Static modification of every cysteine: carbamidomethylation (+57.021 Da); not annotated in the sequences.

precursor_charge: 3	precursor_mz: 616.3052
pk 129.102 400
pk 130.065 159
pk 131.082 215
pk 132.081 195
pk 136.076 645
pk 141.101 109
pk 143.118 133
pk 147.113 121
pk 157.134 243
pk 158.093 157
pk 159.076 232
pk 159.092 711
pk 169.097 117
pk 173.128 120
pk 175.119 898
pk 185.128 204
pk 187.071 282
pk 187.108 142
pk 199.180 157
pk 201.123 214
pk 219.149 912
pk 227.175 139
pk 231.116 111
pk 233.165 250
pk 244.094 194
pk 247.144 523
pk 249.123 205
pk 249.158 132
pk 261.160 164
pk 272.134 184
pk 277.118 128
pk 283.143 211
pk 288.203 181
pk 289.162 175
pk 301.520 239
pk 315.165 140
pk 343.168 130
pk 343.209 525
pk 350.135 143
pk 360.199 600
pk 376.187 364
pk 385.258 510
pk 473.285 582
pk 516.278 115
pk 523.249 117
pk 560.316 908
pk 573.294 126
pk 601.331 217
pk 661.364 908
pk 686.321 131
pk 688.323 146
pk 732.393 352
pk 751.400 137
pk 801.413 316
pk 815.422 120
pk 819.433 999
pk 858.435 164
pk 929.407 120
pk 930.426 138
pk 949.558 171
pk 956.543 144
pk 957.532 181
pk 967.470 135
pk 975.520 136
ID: FVEFYGEGVSATSLANR
Estimated confidence: 0.99
Molecular formula: C83H123N21O27
Matched intensity: 65%
Stretches of unproven order: F1-V2, G6-E7
Peaks accounted for:
pk 129.102 400 [unknown]
pk 130.065 159 [unknown]
pk 131.082 215 [int SA-CO]
pk 132.081 195 [unknown]
pk 136.076 645 [imm(Y)]
pk 141.101 109 [unknown]
pk 143.118 133 [unknown]
pk 147.113 121 [unknown]
pk 157.134 243 [int LA-CO]
pk 158.093 157 [y1-NH3]
pk 159.076 232 [int SA]
pk 159.092 711 [unknown]
pk 169.097 117 [int VS-H2O]
pk 173.128 120 [int SL-CO]
pk 175.119 898 [y1]
pk 185.128 204 [int LA]
pk 187.071 282 [int GE]
pk 187.108 142 [int VS]
pk 199.180 157 [unknown]
pk 201.123 214 [int SL]
pk 219.149 912 [a2]
pk 227.175 139 [unknown]
pk 231.116 111 [unknown]
pk 233.165 250 [unknown]
pk 244.094 194 [int GEG]
pk 247.144 523 [b2]
pk 249.123 205 [int EF-CO]
pk 249.158 132 [unknown]
pk 261.160 164 [unknown]
pk 272.134 184 [y2-NH3]
pk 277.118 128 [int EF]
pk 283.143 211 [unknown]
pk 288.203 181 [unknown]
pk 289.162 175 [y2]
pk 301.520 239 [unknown]
pk 315.165 140 [int GVSA]
pk 343.168 130 [y3-NH3]
pk 343.209 525 [unknown]
pk 350.135 143 [int YGE]
pk 360.199 600 [y3]
pk 376.187 364 [b3]
pk 385.258 510 [unknown]
pk 473.285 582 [y4]
pk 516.278 115 [unknown]
pk 523.249 117 [b4]
pk 560.316 908 [y5]
pk 573.294 126 [unknown]
pk 601.331 217 [unknown]
pk 661.364 908 [y6]
pk 686.321 131 [b5]
pk 688.323 146 [unknown]
pk 732.393 352 [y7]
pk 751.400 137 [unknown]
pk 801.413 316 [y8-H2O]
pk 815.422 120 [unknown]
pk 819.433 999 [y8]
pk 858.435 164 [unknown]
pk 929.407 120 [b8]
pk 930.426 138 [unknown]
pk 949.558 171 [unknown]
pk 956.543 144 [unknown]
pk 957.532 181 [unknown]
pk 967.470 135 [unknown]
pk 975.520 136 [y10]

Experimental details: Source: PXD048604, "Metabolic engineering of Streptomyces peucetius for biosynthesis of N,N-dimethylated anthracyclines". Organism(s): Streptomyces peucetius subsp. caesius. Digestion enzyme: trypsin. The instrument in this experiment was Q Exactive HF; ions were fragmented by HCD.